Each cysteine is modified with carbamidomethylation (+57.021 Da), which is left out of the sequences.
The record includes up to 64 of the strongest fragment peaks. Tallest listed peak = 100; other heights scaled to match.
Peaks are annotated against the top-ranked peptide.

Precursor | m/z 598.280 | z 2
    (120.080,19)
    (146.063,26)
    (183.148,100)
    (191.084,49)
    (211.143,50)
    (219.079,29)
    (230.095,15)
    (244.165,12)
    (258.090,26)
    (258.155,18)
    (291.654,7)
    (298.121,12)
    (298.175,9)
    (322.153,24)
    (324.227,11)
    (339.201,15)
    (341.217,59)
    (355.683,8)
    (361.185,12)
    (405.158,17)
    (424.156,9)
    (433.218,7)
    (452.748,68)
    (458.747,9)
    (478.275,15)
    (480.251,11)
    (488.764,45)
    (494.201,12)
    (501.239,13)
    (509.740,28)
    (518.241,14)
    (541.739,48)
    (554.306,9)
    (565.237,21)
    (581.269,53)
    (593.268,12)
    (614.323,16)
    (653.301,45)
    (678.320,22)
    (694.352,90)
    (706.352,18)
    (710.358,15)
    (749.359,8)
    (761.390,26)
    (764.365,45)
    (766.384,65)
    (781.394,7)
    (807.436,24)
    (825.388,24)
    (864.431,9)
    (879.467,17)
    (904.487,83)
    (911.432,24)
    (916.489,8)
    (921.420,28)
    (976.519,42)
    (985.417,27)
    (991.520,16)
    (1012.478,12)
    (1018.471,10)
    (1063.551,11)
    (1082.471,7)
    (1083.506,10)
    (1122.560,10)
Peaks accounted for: 322.153 -> y2 +M(ox)R, 494.201 -> y4 +GD, 565.237 -> y5 +A, 678.320 -> y6 +L, 825.388 -> y7 +F, 985.417 -> y8 +C, 1082.471 -> y9 +P, 541.739 -> y9²⁺, 211.143 -> b2 +IP, 518.241 -> b4 +CF, 258.155 -> y2-CH4SO, 501.239 -> y5-CH4SO, 614.323 -> y6-CH4SO, 761.390 -> y7-CH4SO, 921.420 -> y8-CH4SO, 1018.471 -> y9-CH4SO, 509.740 -> y9-CH4SO²⁺, 183.148 -> a2, 405.158 -> internal PCF, 120.080 -> immonium F
Best match: IPCFLAGDM(ox)R
Probability correct: 99%
Matched intensity: 33%; Protein: Myeloperoxidase (Mpo, P11247); Species: Mus musculus; Precursor neutral mass: 1194.545 Da; Order not shown by the fragments: G7-D8, M9-R10

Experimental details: Organism of origin: Mus musculus. Recorded for this sample: material: neutrophils; treatment: fMLP; bait GST-Rac1-G15A; extract: GST-Rac1-G15A pull-down, high-pH reversed-phase fractions. The enzyme used for digestion was trypsin. Instrument: Orbitrap Fusion Lumos; fragmentation: HCD.